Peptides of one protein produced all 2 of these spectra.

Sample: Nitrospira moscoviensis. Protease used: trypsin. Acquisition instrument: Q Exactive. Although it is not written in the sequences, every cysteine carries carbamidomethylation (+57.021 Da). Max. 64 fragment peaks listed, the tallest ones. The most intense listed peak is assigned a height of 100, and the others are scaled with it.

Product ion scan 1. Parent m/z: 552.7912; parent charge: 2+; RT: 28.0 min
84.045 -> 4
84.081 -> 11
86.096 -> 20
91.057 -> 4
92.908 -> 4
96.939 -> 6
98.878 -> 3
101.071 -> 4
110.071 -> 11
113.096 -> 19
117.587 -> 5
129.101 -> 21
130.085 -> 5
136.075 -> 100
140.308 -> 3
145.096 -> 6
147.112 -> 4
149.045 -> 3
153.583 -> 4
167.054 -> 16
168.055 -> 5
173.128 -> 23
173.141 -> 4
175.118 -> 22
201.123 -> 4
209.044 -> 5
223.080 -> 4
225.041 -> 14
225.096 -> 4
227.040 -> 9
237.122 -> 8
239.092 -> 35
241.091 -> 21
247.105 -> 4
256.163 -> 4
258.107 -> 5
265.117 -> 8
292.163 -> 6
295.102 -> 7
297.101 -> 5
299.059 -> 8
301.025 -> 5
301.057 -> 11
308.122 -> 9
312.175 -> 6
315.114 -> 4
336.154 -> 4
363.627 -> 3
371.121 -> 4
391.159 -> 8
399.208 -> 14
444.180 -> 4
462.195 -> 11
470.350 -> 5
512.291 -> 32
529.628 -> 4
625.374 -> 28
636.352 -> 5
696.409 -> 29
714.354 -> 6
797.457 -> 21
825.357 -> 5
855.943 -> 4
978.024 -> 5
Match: SGYTAIISHR (99%)
What each peak is: 175.118 (y1), 312.175 (y2), 399.208 (y3), 512.291 (y4), 625.374 (y5), 696.409 (y6), 797.457 (y7), 308.122 (b3), 391.159 (b4-H2O), 462.195 (b5-H2O), 173.128 (int. IS-CO), 201.123 (int. IS), 225.096 (int. SH), 237.122 (int. YT-CO), 247.105 (int. YT-H2O), 265.117 (int. YT), 336.154 (int. YTA), 86.096 (L/I immonium), 110.071 (H immonium), 136.075 (Y immonium)

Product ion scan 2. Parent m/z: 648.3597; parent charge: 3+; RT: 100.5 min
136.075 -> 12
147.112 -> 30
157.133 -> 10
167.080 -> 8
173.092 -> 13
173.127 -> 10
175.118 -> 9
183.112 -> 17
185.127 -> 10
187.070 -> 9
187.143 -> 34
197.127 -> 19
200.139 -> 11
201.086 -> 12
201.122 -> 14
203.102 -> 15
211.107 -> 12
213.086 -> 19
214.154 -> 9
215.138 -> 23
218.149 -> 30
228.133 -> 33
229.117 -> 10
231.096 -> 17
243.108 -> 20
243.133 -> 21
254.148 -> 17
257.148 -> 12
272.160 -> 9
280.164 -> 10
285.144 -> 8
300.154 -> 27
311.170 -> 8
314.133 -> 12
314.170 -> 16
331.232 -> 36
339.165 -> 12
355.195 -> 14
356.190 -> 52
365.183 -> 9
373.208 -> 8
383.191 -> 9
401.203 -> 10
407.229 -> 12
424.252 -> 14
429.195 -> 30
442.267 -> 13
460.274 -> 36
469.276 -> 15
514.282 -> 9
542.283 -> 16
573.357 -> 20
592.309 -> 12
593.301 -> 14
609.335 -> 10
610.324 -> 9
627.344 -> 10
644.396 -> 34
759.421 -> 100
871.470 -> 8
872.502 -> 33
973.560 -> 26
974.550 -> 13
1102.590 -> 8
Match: LNQIGTLTETLDAIELAK (99%)
What each peak is: 147.112 (y1), 218.149 (y2), 331.232 (y3), 460.274 (y4), 573.357 (y5), 644.396 (y6), 759.421 (y7), 872.502 (y8), 973.560 (y9), 1102.590 (y10), 228.133 (b2), 356.190 (b3), 469.276 (b4), 627.344 (b6), 201.122 (y2-NH3), 442.267 (y4-H2O), 211.107 (b2-NH3), 339.165 (b3-NH3), 609.335 (b6-H2O), 200.139 (a2), 157.133 (int. AI-CO), 185.127 (int. AI), 187.070 (int. DA), 187.143 (int. TL-CO), 197.127 (int. TL-H2O), 203.102 (int. TE-CO), 213.086 (int. TE-H2O), 215.138 (int. TL), 229.117 (int. LD), 231.096 (int. TE), 243.108 (int. NQ), 243.133 (int. IE), 254.148 (int. IGT-H2O), 272.160 (int. IGT), 300.154 (int. LDA), 314.170 (int. AIE), 373.208 (int. GTLT), 401.203 (int. TLDA), 429.195 (int. DAIE)

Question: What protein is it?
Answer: Enolase (eno, A0A0K2GFS9).

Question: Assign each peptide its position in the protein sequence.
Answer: LNQIGTLTETLDAIELAK (339-356), SGYTAIISHR (358-367).

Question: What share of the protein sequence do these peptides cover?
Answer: Out of 428 residues, 28; that is 7%.